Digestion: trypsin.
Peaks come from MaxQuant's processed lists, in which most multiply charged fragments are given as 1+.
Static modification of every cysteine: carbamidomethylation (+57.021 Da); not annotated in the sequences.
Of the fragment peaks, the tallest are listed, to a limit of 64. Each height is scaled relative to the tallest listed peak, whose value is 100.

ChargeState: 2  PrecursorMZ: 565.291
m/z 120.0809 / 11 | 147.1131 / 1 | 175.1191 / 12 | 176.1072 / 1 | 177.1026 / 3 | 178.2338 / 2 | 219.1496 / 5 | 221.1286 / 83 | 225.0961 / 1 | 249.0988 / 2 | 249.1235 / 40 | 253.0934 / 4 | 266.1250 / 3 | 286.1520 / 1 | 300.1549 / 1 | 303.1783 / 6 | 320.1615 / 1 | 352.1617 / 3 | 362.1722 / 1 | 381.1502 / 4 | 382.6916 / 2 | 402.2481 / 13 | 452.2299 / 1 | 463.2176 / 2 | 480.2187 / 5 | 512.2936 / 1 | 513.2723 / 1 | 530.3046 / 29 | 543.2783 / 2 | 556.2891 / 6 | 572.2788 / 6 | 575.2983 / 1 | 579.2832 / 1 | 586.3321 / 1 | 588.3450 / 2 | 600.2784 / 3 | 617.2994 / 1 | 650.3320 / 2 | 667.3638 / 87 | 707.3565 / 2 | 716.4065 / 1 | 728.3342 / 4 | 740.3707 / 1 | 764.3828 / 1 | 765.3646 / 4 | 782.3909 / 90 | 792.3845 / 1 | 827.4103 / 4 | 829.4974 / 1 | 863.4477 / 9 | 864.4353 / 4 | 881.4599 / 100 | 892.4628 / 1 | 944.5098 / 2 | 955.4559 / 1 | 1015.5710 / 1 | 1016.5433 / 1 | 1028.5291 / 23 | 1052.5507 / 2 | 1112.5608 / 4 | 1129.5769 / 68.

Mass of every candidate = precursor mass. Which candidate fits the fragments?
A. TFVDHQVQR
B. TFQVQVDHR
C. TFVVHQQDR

A = TFVDHQVQR. The matched b and y ions number 14 for A, 5 for B and 6 for C.

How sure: 0.99
Peaks accounted for:
120.0809 Imm-F
175.1191 y1
221.1286 a2
225.0961 DH-CO internal
249.1235 b2
253.0934 DH internal
266.1250 HQ internal
286.1520 y2-NH3
303.1783 y2
352.1617 VDH internal
362.1722 FVD internal
381.1502 DHQ internal
382.6916 y6-H2O++
402.2481 y3
463.2176 b4
480.2187 VDHQ internal
512.2936 y4-H2O
530.3046 y4
556.2891 parent-H2O++
572.2788 a5
600.2784 b5
650.3320 y5-NH3
667.3638 y5
728.3342 b6
764.3828 y6-H2O
765.3646 y6-NH3
782.3909 y6
827.4103 b7
863.4477 y7-H2O
864.4353 y7-NH3
881.4599 y7
955.4559 b8
1028.5291 y8
1129.5769 parent